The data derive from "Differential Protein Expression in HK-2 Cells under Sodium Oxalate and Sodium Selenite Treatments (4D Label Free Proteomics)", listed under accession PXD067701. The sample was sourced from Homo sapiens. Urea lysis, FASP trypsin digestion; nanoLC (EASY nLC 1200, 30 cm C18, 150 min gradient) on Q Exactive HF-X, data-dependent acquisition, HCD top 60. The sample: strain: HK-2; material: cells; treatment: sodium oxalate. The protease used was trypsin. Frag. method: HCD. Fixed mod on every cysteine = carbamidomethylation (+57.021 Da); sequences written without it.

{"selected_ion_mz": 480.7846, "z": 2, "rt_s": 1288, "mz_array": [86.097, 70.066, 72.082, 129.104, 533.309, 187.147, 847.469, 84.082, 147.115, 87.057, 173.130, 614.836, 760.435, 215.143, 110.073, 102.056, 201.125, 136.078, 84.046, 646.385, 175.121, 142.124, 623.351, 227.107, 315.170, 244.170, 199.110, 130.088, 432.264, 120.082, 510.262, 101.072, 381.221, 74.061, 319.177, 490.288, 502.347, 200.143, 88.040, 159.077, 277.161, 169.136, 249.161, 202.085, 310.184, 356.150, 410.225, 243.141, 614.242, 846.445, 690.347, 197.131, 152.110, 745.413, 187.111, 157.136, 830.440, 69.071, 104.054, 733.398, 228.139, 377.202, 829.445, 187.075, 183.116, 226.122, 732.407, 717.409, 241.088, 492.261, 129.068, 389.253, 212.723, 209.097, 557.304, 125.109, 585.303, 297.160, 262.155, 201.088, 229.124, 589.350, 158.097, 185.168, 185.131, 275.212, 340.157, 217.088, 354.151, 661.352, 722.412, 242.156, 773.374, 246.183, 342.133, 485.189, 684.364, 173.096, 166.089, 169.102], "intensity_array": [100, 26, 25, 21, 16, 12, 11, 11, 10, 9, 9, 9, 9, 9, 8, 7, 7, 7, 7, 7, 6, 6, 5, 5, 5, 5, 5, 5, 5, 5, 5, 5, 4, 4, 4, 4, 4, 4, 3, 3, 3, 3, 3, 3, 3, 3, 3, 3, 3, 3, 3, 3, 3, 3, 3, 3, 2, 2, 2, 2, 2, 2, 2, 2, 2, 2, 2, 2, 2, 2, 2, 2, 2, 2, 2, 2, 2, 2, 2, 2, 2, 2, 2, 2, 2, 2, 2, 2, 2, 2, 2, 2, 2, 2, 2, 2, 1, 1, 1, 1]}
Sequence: ISNLTISGR
P(correct): 99%
Formula: C40H73N13O14
Monoisotopic mass: 959.5400 Da
Backbone bonds with an ion: 7 of 8
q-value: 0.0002
Measured neutral mass: 959.555 Da
Specificity: one end was not made by the enzyme
Order taken from the database: S7-G8
Assignments: 74.061 immonium T; 86.097 immonium L/I; 87.057 immonium N; 158.097 y_1-NH3+; 173.130 a_2+; 175.121 y_1+; 183.116 b_2-H2O+; 201.125 b_2+; 297.160 b_3-H2O+; 315.170 b_3+; 319.177 y_3+; 432.264 y_4+; 533.309 y_5+; 646.385 y_6+; 760.435 y_7+; 830.440 y_8-NH3+; 847.469 y_8+